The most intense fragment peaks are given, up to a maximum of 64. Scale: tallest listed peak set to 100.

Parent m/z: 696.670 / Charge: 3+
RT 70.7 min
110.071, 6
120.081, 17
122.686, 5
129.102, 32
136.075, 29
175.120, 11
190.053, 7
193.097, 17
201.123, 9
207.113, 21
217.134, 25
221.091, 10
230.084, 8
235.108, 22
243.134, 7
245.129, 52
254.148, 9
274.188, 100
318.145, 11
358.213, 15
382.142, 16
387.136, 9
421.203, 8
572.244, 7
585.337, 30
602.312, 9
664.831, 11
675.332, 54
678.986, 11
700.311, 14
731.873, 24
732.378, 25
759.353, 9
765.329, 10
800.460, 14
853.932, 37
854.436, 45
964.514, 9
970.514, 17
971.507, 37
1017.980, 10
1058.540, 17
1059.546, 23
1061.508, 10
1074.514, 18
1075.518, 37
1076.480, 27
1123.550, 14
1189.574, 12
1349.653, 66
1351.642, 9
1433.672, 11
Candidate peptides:
1. AYM[+15.9949]PFLPEC[+57.0215]YSKPVDVR: very high, 99%
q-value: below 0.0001; Precursor neutral mass: 2086.988 Da; Stretches of unproven order: A1-Y2, P4-F5, P7-E8, C9-Y10, S11-K12, P13-D15
Annotation: 120.081 [immonium F]; 136.075 [immonium Y]; 175.120 [y1]; 207.113 [a2]; 217.134 [internal PF-CO]; 235.108 [b2]; 245.129 [internal PF]; 274.188 [y2]; 318.145 [b3-CH4SO]; 358.213 [internal PFL]; 382.142 [b3]; 387.136 [internal PEC[+57.0215]]; 585.337 [y5]; 675.332 [y11++]; 731.873 [y12++]; 732.378 [y12++ isotope]; 765.329 [internal PEC[+57.0215]YSK]; 800.460 [y7]; 853.932 [y14++]; 854.436 [y14++ isotope]; 1123.550 [y9]; 1349.653 [y11]

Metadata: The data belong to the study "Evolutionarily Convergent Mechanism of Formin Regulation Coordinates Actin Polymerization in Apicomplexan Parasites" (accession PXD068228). Source organism: Toxoplasma gondii ME49. Conditions of this sample: strain: ME49; extract: in-gel tryptic digest. Protein digestion was performed with trypsin. Instrument = Orbitrap Eclipse.